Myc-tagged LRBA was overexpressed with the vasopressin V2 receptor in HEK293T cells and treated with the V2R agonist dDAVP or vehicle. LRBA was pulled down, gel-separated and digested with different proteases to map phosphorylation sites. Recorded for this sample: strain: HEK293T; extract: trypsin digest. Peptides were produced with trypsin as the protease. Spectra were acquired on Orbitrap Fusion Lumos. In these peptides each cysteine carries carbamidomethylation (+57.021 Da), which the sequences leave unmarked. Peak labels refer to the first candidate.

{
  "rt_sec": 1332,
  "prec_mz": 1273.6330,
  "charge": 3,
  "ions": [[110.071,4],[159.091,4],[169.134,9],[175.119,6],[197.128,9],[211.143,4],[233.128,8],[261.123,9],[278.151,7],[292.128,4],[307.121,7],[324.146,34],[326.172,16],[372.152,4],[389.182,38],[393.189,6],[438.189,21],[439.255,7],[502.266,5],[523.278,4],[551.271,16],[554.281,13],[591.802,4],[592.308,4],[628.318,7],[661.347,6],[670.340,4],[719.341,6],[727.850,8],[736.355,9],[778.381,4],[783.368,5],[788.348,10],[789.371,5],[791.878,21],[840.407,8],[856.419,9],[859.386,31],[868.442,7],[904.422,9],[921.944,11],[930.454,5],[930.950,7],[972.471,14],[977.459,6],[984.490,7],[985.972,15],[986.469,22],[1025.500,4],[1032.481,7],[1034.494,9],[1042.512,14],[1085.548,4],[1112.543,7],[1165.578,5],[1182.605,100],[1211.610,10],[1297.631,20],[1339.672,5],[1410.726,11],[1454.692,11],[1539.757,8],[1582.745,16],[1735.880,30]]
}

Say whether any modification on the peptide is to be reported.
The answer is no.

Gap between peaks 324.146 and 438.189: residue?
The gap is 114.043, which matches asparagine (N), residue mass 114.043.

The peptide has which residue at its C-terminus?
Arginine, written R.

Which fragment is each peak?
[(110.071, "imm H"), (159.091, "imm W"), (169.134, "internal PV-28"), (175.119, "y1"), (197.128, "internal PV"), (211.143, "internal LP"), (233.128, "internal PY-28"), (261.123, "internal PY"), (292.128, "internal YQ"), (324.146, "b2"), (326.172, "internal PVE"), (372.152, "internal QDQ"), (389.182, "internal QPY"), (438.189, "b3"), (439.255, "internal LPVE"), (502.266, "internal PYQL"), (523.278, "a4"), (551.271, "b4"), (554.281, "internal PVEID"), (591.802, "y11(2+)"), (592.308, "y11(2+) iso1"), (628.318, "y6"), (670.340, "b12(2+)"), (719.341, "b13-17(2+)"), (727.850, "b13(2+)"), (783.368, "b14-17(2+)"), (788.348, "y7"), (791.878, "b14(2+)"), (840.407, "b15(2+)"), (856.419, "b7"), (859.386, "y8"), (868.442, "y16(2+)"), (921.944, "b16(2+)"), (972.471, "y9"), (977.459, "b17-17(2+)"), (984.490, "b8"), (985.972, "b17(2+)"), (986.469, "b17(2+) iso1"), (1042.512, "b18(2+)"), (1085.548, "y10"), (1112.543, "b10"), (1165.578, "y11-17"), (1182.605, "y11"), (1211.610, "b11"), (1297.631, "y12"), (1339.672, "b12"), (1410.726, "y13"), (1454.692, "b13"), (1539.757, "y14"), (1582.745, "b14"), (1735.880, "y16")]

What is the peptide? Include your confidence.
* WHNLPAHQGAVQDQPYQLPVEIDPLIACGTGTHR (0.99)

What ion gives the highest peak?
The peak at m/z 1182.605 belongs to y11, i.e. the last 11 residues (PLIACGTGTHR), charge 1+.

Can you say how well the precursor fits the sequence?
That is an error of +0.6 ppm, since the calculated m/z is 1273.6322.